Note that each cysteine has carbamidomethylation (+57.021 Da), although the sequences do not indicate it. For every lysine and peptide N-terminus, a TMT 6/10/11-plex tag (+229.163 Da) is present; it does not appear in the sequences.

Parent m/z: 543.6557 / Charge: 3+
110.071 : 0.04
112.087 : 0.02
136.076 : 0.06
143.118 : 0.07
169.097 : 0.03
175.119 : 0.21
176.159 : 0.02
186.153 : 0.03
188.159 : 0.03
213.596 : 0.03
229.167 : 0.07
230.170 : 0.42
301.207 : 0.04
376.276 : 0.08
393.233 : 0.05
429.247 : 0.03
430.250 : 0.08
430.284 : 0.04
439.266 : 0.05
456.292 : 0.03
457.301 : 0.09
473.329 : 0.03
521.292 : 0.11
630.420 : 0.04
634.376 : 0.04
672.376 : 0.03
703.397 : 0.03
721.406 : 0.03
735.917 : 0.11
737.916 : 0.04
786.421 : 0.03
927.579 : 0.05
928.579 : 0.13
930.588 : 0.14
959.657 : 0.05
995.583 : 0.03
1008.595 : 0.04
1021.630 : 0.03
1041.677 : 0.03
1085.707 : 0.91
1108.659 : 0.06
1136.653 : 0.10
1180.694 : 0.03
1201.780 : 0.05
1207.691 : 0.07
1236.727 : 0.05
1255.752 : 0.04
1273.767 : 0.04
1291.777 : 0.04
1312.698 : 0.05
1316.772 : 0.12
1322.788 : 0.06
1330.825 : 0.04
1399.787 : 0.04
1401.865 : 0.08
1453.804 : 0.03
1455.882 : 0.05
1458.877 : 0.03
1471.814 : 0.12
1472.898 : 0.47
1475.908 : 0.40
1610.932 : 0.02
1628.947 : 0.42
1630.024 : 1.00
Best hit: YQISVNKYR
Estimated probability: 90%
Competing matches: nothing close
Mods: only the fixed ones | Calculated monoisotopic mass: 1627.9452 Da | Precursor mass error: +0.1 ppm | Backbone bonds with an ion: 6 of 8 | Source protein: Fibrinogen beta chain (FGB, P02675) | Order not shown by the fragments: V5-K7
Fragment annotation: y1 = 175.12; y6 = 995.58; y7 = 1108.66; y8 = 1236.73; b1 = 393.23; b2 = 521.29; b3 = 634.38; b4 = 721.41; b7 = 1291.78; b4-H2O = 703.40; b7-H2O = 1273.77; prec = 1628.95; imm. R-NH3 = 112.09; imm. Y = 136.08; whole tag = 230.17

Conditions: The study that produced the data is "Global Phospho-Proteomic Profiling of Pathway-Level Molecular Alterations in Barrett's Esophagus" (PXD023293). The biological material was derived from Homo sapiens. Experimental condition: material: esophageal biopsy; multiplexed: Barrett's esophagus, paired adjacent normal and non-Barrett's control biopsies. Cleavage enzyme: trypsin. Instrument used: Q Exactive HF-X. Note that fragments of known charge are reported as if singly charged.